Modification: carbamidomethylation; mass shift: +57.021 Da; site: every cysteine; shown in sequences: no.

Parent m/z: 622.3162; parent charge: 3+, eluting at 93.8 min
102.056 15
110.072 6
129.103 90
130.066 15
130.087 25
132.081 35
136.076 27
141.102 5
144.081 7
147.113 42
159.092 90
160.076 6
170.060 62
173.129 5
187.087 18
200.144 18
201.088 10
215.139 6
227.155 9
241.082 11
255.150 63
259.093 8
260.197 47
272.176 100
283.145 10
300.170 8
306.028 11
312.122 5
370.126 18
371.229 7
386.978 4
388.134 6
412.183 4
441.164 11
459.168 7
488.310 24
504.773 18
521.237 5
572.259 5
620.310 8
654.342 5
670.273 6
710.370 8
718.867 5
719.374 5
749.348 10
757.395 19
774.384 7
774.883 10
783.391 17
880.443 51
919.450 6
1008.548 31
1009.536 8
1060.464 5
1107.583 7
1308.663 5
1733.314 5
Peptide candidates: {"WIEEEAVKGGYDVEIK": "99%"}
Modifications: none; Formula: C85H129N19O28; Mass error: +0.7 ppm; Bond coverage: 8 of 15; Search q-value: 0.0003; From protein: Dimethylglycine dehydrogenase, mitochondrial (DMGDH, Q9UI17); Organism: Homo sapiens; Observed mass: 1863.927 Da
Fragment ions:
  102.056 Imm-E
  129.103 y1-H2O
  130.087 y1-NH3
  136.076 Imm-Y
  147.113 y1
  159.092 Imm-W
  201.088 int EA
  241.082 int EE-H2O
  259.093 int EE
  260.197 y2
  272.176 a2
  300.170 b2
  370.126 int EEE-H2O
  371.229 y3-H2O
  388.134 int EEE
  488.310 y4
  504.773 y9++
  654.342 y12++
  718.867 y13++
  719.374 y13++ M+1
  774.384 y14-H2O++
  774.883 y14-NH3++
  783.391 y14++
  880.443 y8
  1008.548 y9

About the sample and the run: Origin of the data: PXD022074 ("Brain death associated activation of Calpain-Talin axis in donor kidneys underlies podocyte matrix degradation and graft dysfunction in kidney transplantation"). Biological source: Homo sapiens. The protease here was trypsin. Source instrument: Q Exactive HF.